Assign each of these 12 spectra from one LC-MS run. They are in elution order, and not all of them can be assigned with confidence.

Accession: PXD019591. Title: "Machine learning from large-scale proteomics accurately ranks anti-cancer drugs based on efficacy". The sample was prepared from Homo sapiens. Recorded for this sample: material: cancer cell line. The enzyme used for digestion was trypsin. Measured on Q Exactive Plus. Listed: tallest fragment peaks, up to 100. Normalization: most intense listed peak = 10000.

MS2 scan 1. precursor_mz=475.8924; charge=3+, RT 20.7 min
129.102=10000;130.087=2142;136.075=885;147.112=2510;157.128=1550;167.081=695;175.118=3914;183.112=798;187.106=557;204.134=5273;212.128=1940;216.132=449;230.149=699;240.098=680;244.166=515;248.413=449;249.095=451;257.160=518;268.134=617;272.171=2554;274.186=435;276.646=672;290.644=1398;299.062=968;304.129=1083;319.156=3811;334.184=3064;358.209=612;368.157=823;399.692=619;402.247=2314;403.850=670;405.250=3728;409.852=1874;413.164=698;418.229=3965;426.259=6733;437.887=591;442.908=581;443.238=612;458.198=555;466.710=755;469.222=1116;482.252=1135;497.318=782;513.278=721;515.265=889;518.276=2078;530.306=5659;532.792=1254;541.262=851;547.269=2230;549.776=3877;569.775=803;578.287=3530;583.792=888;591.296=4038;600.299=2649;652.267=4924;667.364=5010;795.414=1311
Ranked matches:
  KTS(ph)YAQHQQVR (very strong)
Ions assigned:
ion	m/z
y1	175.118
y2	274.186
y3	402.247
y4	530.306
y5	667.364
y5^2	334.184
y6	795.414
y8^2	515.265
b2	230.149
y2-NH3	257.160
y4-NH3	513.278
y9-H3PO4^2	549.776
y10-H3PO4^2	600.299
b7-H3PO4^2	399.692
precursor-H3PO4^3	443.238
imm Y	136.075

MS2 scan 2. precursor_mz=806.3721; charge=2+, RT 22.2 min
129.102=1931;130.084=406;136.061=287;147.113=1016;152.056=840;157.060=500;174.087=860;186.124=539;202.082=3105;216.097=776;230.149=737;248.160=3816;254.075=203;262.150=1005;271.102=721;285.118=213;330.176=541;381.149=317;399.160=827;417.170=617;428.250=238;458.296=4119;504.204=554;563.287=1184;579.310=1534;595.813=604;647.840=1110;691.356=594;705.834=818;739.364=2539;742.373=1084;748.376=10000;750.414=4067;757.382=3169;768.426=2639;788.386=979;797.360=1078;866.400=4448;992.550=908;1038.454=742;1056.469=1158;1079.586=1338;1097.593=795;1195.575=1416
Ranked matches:
  NSSQSGGKPGSS(ph)PITK (moderate)
  NSSQSGGKPGS(ph)SPITK (very weak)
Same sequence; the site is what is uncertain.
Ions assigned (first sequence):
ion	m/z
y1	147.113
y2	248.160
y4	458.296
y8	866.400
y12	1195.575
y14^2	705.834
b2	202.082
b4	417.170
b5	504.204
y1-H2O	129.102
y1-NH3	130.084
y2-H2O	230.149
y8-H3PO4	768.426
y12-H3PO4	1097.593
b3-H2O	271.102
b4-H2O	399.160
b12-H3PO4	1056.469
a2	174.087
precursor-H3PO4^2	757.382
precursor-H2O^2	797.360
int. GK	186.124
int. SQ	216.097
int. SGGK	330.176

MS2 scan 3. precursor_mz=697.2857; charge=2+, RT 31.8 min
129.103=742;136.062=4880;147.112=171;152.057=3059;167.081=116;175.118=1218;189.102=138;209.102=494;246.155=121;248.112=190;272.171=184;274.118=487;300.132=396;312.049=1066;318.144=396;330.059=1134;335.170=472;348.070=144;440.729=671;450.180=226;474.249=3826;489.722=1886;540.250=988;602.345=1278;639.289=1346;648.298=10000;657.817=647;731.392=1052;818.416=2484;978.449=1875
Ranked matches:
  S(ph)FTC(cam)SEKPMAR (very strong)
Ions assigned:
ion	m/z
y1	175.118
y2	246.155
y4	474.249
y5	602.345
y6	731.392
y7	818.416
y8	978.449
y8^2	489.722
y9^2	540.250
b3-H3PO4	318.144
precursor-H3PO4^2	648.298

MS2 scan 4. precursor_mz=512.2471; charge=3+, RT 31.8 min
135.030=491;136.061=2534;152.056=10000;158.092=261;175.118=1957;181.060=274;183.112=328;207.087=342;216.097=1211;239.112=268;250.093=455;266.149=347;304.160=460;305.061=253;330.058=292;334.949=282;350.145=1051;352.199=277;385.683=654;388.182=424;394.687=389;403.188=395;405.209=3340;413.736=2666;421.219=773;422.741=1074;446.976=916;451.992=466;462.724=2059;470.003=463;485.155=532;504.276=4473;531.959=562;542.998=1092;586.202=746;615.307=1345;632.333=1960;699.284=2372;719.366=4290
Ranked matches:
  ITHS(ph)PTVSQVTER (strong)
Ions assigned:
ion	m/z
y1	175.118
y2	304.160
y3	405.209
y4	504.276
y5	632.333
y6	719.366
b3	352.199
y1-NH3	158.092
y3-NH3	388.182
y5-NH3	615.307
b4-H3PO4	421.219
b6-H2O	699.284
b6-H2O^2	350.145
int. SQ	216.097
int. TH	239.112
int. HS(ph)	305.061

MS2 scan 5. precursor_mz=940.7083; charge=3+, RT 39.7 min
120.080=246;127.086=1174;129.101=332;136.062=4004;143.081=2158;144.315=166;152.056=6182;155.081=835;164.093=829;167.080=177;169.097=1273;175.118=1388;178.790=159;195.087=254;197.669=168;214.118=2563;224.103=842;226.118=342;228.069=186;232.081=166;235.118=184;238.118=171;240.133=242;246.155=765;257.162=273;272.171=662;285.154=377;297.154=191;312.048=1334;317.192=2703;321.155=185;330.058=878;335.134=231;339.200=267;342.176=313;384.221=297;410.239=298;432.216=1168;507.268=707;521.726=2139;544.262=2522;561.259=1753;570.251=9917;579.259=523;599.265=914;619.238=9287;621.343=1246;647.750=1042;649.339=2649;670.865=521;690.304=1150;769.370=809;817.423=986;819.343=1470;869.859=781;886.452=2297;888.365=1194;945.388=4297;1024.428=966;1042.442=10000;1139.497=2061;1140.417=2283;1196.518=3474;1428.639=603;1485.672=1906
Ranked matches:
  AAAAGLGHPAS(ph)PGGSEDGPPGS(ph)EEEDAAR (very strong)
Ions assigned:
ion	m/z
y1	175.118
y2	246.155
y3	317.192
y4	432.216
y5	561.259
y6	690.304
y7	819.343
y10	1140.417
y11^2	619.238
y12^2	647.750
b2	143.081
b3	214.118
b4	285.154
b5	342.176
b8	649.339
b10	817.423
y8-H3PO4	888.365
y9-H3PO4	945.388
y10-H3PO4	1042.442
y10-H3PO4^2	521.726
y11-H3PO4	1139.497
y11-H3PO4^2	570.251
y12-H3PO4	1196.518
y18-H3PO4^2	869.859
b11-H3PO4	886.452
b17-H3PO4	1428.639
b18-H3PO4	1485.672
a4	257.162
a8	621.343
int. PG-CO	127.086
int. PG	155.081
int. PA	169.097
int. GH	195.087
int. HP	235.118

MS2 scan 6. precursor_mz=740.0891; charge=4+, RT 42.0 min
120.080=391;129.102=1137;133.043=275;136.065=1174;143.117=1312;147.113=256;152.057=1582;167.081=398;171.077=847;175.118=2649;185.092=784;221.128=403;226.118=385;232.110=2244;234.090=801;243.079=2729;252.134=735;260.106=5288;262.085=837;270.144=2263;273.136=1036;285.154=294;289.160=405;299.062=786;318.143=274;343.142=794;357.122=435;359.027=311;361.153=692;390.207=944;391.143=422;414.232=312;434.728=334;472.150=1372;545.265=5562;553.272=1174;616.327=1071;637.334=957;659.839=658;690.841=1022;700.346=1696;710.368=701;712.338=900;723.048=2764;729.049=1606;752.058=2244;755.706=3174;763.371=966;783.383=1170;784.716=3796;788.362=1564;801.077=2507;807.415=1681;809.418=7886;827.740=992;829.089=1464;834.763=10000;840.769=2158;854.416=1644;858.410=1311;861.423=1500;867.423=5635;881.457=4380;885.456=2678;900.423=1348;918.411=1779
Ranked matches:
  VC(cam)TFS(ph)PQRVSPTTSPRPAS(ph)PVPGSER (weak)
  VC(cam)TFSPQRVS(ph)PTTSPRPAS(ph)PVPGSER (very weak)
Same sequence; the site is what is uncertain.
Ions assigned (first sequence):
ion	m/z
y1	175.118
y5	545.265
y5^2	273.136
y16^2	858.410
b2	260.106
b3	361.153
y12-H3PO4^2	616.327
y13-H3PO4^2	659.839
y14-H3PO4^2	710.368
y16-H3PO4^2	809.418
b3-H2O	343.142
a2	232.110
imm F	120.080
imm C(cam)	133.043

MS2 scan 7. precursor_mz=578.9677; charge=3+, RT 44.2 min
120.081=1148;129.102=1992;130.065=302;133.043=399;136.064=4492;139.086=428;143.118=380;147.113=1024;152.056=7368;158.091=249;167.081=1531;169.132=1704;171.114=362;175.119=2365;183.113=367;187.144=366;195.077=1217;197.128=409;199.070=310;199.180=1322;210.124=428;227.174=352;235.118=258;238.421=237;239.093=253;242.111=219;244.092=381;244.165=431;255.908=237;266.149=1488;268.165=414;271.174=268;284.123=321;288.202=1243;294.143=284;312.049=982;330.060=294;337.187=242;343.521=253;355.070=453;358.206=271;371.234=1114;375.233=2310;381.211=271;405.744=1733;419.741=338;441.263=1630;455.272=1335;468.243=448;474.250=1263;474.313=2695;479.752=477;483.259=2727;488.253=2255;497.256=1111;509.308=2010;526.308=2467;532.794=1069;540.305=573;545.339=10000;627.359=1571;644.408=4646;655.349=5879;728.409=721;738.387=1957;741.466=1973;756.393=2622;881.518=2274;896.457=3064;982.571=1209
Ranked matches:
  RQGLAETAS(ph)PVAVSLR (very strong)
Ions assigned:
ion	m/z
y1	175.119
y2	288.202
y3	375.233
y5	545.339
y6	644.408
y7	741.466
y7^2	371.234
b4	455.272
b5	526.308
b6	655.349
b7	756.393
y1-NH3	158.091
y2-NH3	271.174
y3-NH3	358.206
y8-H3PO4^2	405.744
y9-H3PO4	881.518
y9-H3PO4^2	441.263
y10-H3PO4	982.571
b7-H2O	738.387
b9-H3PO4	896.457
b10-H3PO4^2	497.256
a6	627.359
int. GL-CO	143.118
int. PV-CO	169.132
int. GL	171.114
int. PV	197.128
int. PVA	268.165

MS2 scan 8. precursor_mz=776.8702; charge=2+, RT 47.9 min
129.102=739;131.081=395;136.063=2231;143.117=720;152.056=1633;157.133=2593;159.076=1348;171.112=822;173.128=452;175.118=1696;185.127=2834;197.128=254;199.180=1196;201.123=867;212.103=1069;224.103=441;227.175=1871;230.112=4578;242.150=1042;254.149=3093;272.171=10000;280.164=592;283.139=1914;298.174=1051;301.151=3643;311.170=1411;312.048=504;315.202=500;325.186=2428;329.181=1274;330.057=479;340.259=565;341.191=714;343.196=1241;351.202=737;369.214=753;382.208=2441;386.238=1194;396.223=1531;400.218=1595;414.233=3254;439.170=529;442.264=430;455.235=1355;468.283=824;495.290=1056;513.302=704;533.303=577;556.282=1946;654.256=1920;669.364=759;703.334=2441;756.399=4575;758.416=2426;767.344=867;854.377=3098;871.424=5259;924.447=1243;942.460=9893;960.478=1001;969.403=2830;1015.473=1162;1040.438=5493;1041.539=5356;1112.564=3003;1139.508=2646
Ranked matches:
  ALSAAVADSLTNS(ph)PR (very strong)
Ions assigned:
ion	m/z
y1	175.118
y2	272.171
y3	439.170
y5	654.256
y6	767.344
y7	854.377
y8	969.403
y9	1040.438
y10	1139.508
b2	185.127
b4	343.196
b5	414.233
b6	513.302
y3-H3PO4	341.191
y4-H3PO4	455.235
y5-H3PO4	556.282
y6-H3PO4	669.364
y7-H3PO4	756.399
y8-H3PO4	871.424
y9-H3PO4	942.460
y10-H3PO4	1041.539
y11-H3PO4	1112.564
b3-H2O	254.149
b4-H2O	325.186
b5-H2O	396.223
b6-H2O	495.290
a2	157.133
a4	315.202
a5	386.238
int. SA-CO	131.081
int. AV-CO	143.117
int. SA	159.076
int. AV	171.112
int. LS-CO	173.128
int. LS	201.123
int. SAA-H2O	212.103
int. SAA	230.112
int. AAV	242.150
int. LTN-H2O	311.170
int. LTN	329.181

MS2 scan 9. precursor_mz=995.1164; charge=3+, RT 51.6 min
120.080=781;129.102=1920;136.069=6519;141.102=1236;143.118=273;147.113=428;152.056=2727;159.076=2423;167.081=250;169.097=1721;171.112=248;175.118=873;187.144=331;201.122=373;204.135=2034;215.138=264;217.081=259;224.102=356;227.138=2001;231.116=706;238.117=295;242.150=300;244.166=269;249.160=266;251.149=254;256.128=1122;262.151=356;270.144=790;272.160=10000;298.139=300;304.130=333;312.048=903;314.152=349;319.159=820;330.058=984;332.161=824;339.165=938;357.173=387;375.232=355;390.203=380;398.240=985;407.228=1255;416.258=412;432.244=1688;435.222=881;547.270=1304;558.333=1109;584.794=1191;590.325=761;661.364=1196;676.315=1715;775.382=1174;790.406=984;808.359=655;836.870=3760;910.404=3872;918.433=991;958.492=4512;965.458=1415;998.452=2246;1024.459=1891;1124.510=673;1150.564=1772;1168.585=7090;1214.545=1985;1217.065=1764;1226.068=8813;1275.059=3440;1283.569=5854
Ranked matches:
  TGLYPASTVC(cam)PTREDS(ph)PPQAVEDLDGK (strong)
  TGLYPASTVC(cam)PT(ph)REDSPPQAVEDLDGK (very weak)
Same sequence; the site is what is uncertain.
Ions assigned (first sequence):
ion	m/z
y1	147.113
y2	204.135
y3	319.159
y4	432.244
y5	547.270
y6	676.315
y7	775.382
y11	1168.585
y11^2	584.794
y23^2	1275.059
b2	159.076
b3	272.160
b4	435.222
y1-H2O	129.102
y11-H2O	1150.564
y17-H3PO4^2	918.433
y18-H3PO4^2	998.452
y23-H3PO4^2	1226.068
a3	244.166
a4	407.228
int. PA-CO	141.102
int. GL-CO	143.118
int. PA	169.097
int. GL	171.112
int. TV	201.122
int. PAS-H2O	238.117
int. PAS	256.128
int. YPA	332.161
int. PAST	357.173

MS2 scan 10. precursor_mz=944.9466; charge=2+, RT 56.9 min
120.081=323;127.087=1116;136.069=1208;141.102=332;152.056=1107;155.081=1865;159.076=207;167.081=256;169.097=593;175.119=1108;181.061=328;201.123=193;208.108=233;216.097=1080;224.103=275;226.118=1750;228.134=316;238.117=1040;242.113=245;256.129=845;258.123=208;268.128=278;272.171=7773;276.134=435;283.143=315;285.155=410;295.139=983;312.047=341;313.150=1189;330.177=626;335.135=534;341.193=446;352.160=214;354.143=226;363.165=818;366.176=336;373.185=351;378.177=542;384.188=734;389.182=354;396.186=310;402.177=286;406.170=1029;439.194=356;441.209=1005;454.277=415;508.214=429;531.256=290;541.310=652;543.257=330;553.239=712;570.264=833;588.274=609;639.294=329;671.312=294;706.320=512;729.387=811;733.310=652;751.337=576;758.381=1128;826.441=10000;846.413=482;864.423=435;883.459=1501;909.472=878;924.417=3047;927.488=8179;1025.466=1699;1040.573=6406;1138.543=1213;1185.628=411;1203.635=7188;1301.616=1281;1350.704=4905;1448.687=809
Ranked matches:
  GPASQFYITPSTSLS(ph)PR (very strong)
Ions assigned:
ion	m/z
y1	175.119
y2	272.171
y8	924.417
y9	1025.466
y10	1138.543
y11	1301.616
y12	1448.687
b2	155.081
b3	226.118
b4	313.150
b5	441.209
b6	588.274
b7	751.337
b8	864.423
y3-H3PO4	341.193
y4-H3PO4	454.277
y5-H3PO4	541.310
y7-H3PO4	729.387
y8-H3PO4	826.441
y9-H3PO4	927.488
y10-H3PO4	1040.573
y11-H3PO4	1203.635
y12-H3PO4	1350.704
b3-H2O	208.108
b4-H2O	295.139
b6-H2O	570.264
b8-H2O	846.413
a2	127.087
a4	285.155
int. PA-CO	141.102
int. AS	159.076
int. PA	169.097
int. SL	201.123
int. SQ	216.097
int. PAS-H2O	238.117
int. PAS	256.129
int. QF	276.134
int. SQF	363.165
int. PASQ	384.188
int. QFY	439.194
int. PASQF	531.256
imm F	120.081

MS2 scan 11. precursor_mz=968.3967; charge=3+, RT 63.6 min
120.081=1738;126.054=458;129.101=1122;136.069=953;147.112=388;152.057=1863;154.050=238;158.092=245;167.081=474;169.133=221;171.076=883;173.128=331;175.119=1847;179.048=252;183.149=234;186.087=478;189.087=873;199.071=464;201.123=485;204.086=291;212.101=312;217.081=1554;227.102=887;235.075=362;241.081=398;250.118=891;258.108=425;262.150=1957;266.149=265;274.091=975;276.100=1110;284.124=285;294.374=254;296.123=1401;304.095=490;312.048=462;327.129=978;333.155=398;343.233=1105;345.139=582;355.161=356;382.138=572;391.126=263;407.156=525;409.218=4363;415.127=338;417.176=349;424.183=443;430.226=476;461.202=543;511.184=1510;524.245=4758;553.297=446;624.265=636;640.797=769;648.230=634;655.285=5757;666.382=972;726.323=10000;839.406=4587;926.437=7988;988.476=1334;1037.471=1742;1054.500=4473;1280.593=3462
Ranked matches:
  SEQSSM(ox)SIEFGQES(ph)PEQSLAMDFSR (moderate)
  SEQSS(ph)M(ox)SIEFGQESPEQSLAMDFSR (very weak)
  SEQS(ph)SM(ox)SIEFGQESPEQSLAMDFSR (very weak)
  SEQSSM(ox)S(ph)IEFGQESPEQSLAMDFSR (very weak)
Same sequence; the site is what is uncertain.
Ions assigned (first sequence):
ion	m/z
y1	175.119
y2	262.150
y3	409.218
y4	524.245
y5	655.285
y6	726.323
y7	839.406
y8	926.437
y9	1054.500
y11	1280.593
y11^2	640.797
b2	217.081
b3	345.139
y1-NH3	158.092
y9-NH3	1037.471
b2-H2O	199.071
b3-H2O	327.129
b6-H2O	648.230
a2	189.087
int. SI-CO	173.128
int. GQ	186.087
int. SI	201.123
int. PE	227.102
int. SM(ox)	235.075
int. EQ	258.108
int. FGQ	333.155
int. PEQ	355.161
imm F	120.081

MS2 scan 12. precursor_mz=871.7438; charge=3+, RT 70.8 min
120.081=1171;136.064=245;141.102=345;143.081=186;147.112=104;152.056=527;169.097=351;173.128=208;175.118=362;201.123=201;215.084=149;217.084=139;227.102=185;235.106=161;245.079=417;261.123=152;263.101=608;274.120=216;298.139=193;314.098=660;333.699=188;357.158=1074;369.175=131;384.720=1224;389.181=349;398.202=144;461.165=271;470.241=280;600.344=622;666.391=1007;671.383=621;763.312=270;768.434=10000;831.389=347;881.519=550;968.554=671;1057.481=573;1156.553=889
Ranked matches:
  VTFGEDLS(ph)PEVFDESLPANTPLR (strong)
Ions assigned:
ion	m/z
y1	175.118
y5	600.344
y6	671.383
y7	768.434
y7^2	384.720
y8	881.519
y9	968.554
b2	201.123
b8-H3PO4	831.389
b10-H3PO4	1057.481
b11-H3PO4	1156.553
a2	173.128
int. PA-CO	141.102
int. PA	169.097
int. PE	227.102
int. FD-CO	235.106
int. FD	263.101
imm F	120.081